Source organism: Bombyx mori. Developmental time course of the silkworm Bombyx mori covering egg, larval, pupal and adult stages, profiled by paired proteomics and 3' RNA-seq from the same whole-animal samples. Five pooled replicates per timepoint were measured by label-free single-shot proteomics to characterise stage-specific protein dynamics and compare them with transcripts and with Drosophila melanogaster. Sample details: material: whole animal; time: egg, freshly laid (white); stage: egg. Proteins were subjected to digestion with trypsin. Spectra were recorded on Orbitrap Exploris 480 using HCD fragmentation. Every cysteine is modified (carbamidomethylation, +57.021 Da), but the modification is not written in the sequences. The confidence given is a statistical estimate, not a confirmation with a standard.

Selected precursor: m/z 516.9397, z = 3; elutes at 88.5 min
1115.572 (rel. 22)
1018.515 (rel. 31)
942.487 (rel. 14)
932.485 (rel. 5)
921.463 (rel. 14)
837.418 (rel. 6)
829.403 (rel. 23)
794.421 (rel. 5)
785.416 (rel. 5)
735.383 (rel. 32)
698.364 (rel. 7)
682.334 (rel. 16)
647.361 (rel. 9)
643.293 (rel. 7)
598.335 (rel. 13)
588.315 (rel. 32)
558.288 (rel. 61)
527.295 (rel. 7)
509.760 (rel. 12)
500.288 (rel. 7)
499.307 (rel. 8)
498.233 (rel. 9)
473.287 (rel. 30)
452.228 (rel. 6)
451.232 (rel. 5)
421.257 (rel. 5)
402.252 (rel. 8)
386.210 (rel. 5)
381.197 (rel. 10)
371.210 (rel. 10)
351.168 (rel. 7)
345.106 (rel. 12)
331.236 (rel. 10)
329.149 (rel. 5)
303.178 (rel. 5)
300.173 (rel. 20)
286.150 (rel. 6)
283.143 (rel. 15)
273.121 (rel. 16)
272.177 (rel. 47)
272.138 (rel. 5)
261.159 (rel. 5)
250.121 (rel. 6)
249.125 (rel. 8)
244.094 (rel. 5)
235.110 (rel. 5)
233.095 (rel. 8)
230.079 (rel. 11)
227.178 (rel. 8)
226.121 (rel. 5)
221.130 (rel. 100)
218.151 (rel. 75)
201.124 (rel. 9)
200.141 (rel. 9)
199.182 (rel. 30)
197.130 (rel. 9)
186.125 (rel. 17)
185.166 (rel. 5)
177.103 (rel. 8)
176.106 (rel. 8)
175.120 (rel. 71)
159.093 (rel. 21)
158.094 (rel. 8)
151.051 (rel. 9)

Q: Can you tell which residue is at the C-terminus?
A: Arginine, symbol R.

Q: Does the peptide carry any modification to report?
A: No.

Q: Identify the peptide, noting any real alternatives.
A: TFGKPPWFDAVQR, probability 99%

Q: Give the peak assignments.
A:
- 221.130: a2
- 175.120: y1
- 558.288: y9++
- 735.383: y6
- 588.315: y5
- 1018.515: y8
- 473.287: y4
- 1115.572: y9
- 159.093: imm(W)
- 186.125: GK internal
- 921.463: y7
- 509.760: y8++
- 381.197: PPW internal
- 249.125: b2
- 158.094: y1-NH3
- 402.252: y3
- 643.293: PPWFD internal
- 452.228: y7-H2O++
- 286.150: y2-NH3
- 303.178: y2

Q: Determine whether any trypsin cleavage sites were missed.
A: None present.

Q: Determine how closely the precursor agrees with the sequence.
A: From the calculated m/z, 516.9368, an error of +5.7 ppm follows.

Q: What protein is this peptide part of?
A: Pyruvate dehydrogenase phosphatase regulatory subunit, mitochondrial (A0A8R1WL89), residues 511 to 523 (other genes whose proteins hold it: 1).

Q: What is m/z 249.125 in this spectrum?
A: It is b2 at m/z 249.125: the first 2 residues (TF), charge 1+.